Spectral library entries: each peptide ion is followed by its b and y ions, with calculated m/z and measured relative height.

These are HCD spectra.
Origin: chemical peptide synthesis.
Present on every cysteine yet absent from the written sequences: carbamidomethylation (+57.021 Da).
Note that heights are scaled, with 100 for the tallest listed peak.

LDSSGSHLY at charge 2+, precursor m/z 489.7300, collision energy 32
(182.081 | 33) [y1]
(229.118 | 100) [b2]
(295.165 | 8) [y2]
(316.150 | 8) [b3]
(342.651 | 2) [b7++]
(432.224 | 41) [y3]
(519.256 | 11) [y4]
(576.278 | 32) [y5]
(663.310 | 34) [y6]
(684.295 | 45) [b7]
(750.342 | 98) [y7]
(797.379 | 2) [b8]
(865.369 | 76) [y8]

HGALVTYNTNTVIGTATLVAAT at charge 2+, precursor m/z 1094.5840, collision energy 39
(195.088 | 21) [b2]
(266.125 | 38) [b3]
(379.209 | 49) [b4]
(478.277 | 71) [b5]
(579.325 | 23) [b6]
(586.788 | 100) [b11++]
(636.323 | 9) [b12++]
(742.388 | 33) [b7]
(856.431 | 36) [b8]
(957.479 | 27) [b9]
(1071.522 | 26) [b10]
(1172.569 | 46) [b11]
(1271.638 | 67) [b12]
(1384.722 | 26) [b13]
(1441.743 | 9) [b14]

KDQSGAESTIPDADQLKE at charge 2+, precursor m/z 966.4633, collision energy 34
(244.129 | 15) [b2]
(276.155 | 61) [y2]
(372.188 | 15) [b3]
(389.239 | 15) [y3]
(459.220 | 6) [b4]
(516.241 | 6) [b5]
(517.298 | 16) [y4]
(587.278 | 14) [b6]
(632.325 | 10) [y5]
(703.362 | 24) [y6]
(716.321 | 23) [b7]
(803.353 | 9) [b8]
(818.389 | 5) [y7]
(904.401 | 23) [b9]
(915.442 | 100) [y8]
(1017.485 | 66) [b10]
(1028.526 | 8) [y9]
(1129.573 | 5) [y10]
(1216.606 | 8) [y11]
(1229.564 | 5) [b12]
(1345.648 | 3) [y12]
(1415.629 | 6) [b14]
(1416.685 | 3) [y13]

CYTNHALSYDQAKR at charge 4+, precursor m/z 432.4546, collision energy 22
(175.119 | 4) [y1]
(251.658 | 8) [y4++]
(303.214 | 4) [y2]
(324.101 | 9) [b2]
(338.629 | 28) [b5++]
(374.148 | 20) [b6++]
(374.251 | 7) [y3]
(390.704 | 7) [y6++]
(396.876 | 11) [y10+++]
(425.149 | 1) [b3]
(430.690 | 2) [b7++]
(434.220 | 38) [y7++]
(434.890 | 17) [y11+++]
(468.572 | 100) [y12+++]
(490.762 | 60) [y8++]
(502.310 | 4) [y4]
(522.927 | 39) [y13+++]
(526.280 | 29) [y9++]
(594.810 | 6) [y10++]
(613.251 | 4) [b10++]
(617.337 | 5) [y5]
(676.251 | 1) [b5]
(780.400 | 4) [y6]
(867.432 | 5) [y7]

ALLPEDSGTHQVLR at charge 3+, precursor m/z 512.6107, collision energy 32
(175.119 | 6) [y1]
(185.128 | 38) [b2]
(288.203 | 4) [y2]
(298.213 | 5) [b3]
(326.698 | 2) [y5++]
(387.271 | 5) [y3]
(449.249 | 9) [y8++]
(506.762 | 15) [y9++]
(515.330 | 8) [y4]
(571.283 | 16) [y10++]
(619.810 | 100) [y11++]
(652.389 | 7) [y5]
(676.352 | 10) [y12++]
(753.437 | 2) [y6]
(810.458 | 5) [y7]
(897.490 | 8) [y8]
(1012.517 | 13) [y9]
(1141.560 | 7) [y10]

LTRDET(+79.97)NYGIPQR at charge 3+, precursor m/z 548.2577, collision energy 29
(175.119 | 10) [y1]
(200.619 | 17) [y3++]
(215.139 | 2) [b2]
(303.178 | 3) [y2]
(367.203 | 2) [y6++]
(400.230 | 100) [y3]
(486.267 | 2) [b4]
(513.314 | 11) [y4]
(570.336 | 59) [y5]
(615.310 | 5) [b5]
(733.399 | 8) [y6]
(765.341 | 3) [y12++]
(910.367 | 6) [b7]
(1130.451 | 7) [b9]

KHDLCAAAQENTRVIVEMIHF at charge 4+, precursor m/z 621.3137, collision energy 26
(166.086 | 32) [y1]
(266.161 | 4) [b2]
(303.145 | 45) [y2]
(327.655 | 18) [b5++]
(363.174 | 60) [b6++]
(381.188 | 6) [b3]
(388.194 | 3) [y6++]
(398.692 | 92) [b7++]
(416.229 | 6) [y3]
(434.211 | 41) [b8++]
(494.272 | 7) [b4]
(498.240 | 23) [b9++]
(499.241 | 13) [b13+++]
(532.263 | 13) [b14+++]
(539.280 | 14) [y13+++]
(547.270 | 9) [y4]
(562.761 | 13) [b10++]
(562.959 | 5) [y14+++]
(569.958 | 3) [b15+++]
(572.321 | 2) [y9++]
(586.638 | 3) [y15+++]
(602.981 | 3) [b16+++]
(610.317 | 3) [y16+++]
(622.845 | 5) [y10++]
(645.995 | 4) [b17+++]
(654.303 | 10) [b5]
(663.661 | 5) [y17+++]
(676.312 | 16) [y5]
(679.866 | 35) [y11++]
(701.356 | 3) [y18+++]
(725.340 | 24) [b6]
(727.370 | 3) [b19+++]
(744.387 | 79) [y12++]
(748.357 | 4) [b13++]
(775.381 | 21) [y6]
(785.384 | 8) [y20+++]
(796.377 | 28) [b7]
(797.891 | 20) [b14++]
(808.417 | 93) [y13++]
(843.935 | 100) [y14++]
(854.433 | 15) [b15++]
(867.414 | 18) [b8]
(879.454 | 40) [y15++]
(888.465 | 3) [y7]
(914.972 | 17) [y16++]
(968.489 | 7) [b17++]
(1034.009 | 7) [b18++]

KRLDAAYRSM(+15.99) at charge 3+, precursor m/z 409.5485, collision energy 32
(166.053 | 9) [y1]
(199.647 | 2) [b3++]
(253.085 | 11) [y2]
(257.161 | 14) [b4++]
(285.203 | 4) [b2]
(286.628 | 3) [y4++]
(292.679 | 8) [b5++]
(322.147 | 3) [y5++]
(328.198 | 3) [b6++]
(398.287 | 9) [b3]
(409.186 | 35) [y3]
(409.730 | 1) [b7++]
(487.780 | 3) [b8++]
(513.314 | 33) [b4]
(531.296 | 4) [b9++]
(549.772 | 8) [y9++]
(572.250 | 100) [y4]
(584.352 | 23) [b5]
(643.287 | 39) [y5]
(655.389 | 9) [b6]
(714.324 | 13) [y6]
(818.452 | 3) [b7]

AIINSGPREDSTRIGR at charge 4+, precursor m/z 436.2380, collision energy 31
(185.128 | 5) [b2]
(345.206 | 17) [y6++]
(402.720 | 2) [y7++]
(415.222 | 1) [y11+++]
(444.232 | 4) [y12+++]
(482.247 | 24) [y13+++]
(519.941 | 100) [y14+++]
(557.636 | 5) [y15+++]
(722.866 | 1) [y13++]